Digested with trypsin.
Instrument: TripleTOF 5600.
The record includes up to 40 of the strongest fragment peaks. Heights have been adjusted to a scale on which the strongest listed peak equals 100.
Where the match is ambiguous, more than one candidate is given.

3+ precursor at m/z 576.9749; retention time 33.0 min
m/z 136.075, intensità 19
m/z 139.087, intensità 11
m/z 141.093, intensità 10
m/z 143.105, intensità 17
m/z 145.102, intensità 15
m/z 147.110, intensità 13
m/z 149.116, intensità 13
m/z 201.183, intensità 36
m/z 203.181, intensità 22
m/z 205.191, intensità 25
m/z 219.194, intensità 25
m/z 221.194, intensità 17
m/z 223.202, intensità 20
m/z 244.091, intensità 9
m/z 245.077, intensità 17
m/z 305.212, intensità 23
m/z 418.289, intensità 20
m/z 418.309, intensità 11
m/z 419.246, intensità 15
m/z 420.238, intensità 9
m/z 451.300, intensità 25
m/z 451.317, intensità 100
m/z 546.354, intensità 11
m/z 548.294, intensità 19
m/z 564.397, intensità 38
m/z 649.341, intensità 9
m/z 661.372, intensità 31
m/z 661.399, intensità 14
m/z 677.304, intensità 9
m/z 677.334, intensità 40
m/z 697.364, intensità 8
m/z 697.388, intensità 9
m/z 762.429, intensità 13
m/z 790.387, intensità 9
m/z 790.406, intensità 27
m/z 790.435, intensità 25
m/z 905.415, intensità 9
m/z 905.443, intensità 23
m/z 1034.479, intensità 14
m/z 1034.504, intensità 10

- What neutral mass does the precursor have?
  In daltons, 1727.903, from (m/z − 1.00728) × 3.

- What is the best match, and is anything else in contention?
  (itraq8)-NEEIDEMLK(itraq8) (confidence 99%)

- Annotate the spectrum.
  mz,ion
305.212,cleaved tag
451.317,y1
548.294,b2
564.397,y2
649.341,a3
677.334,b3
905.443,b5
1034.479,b6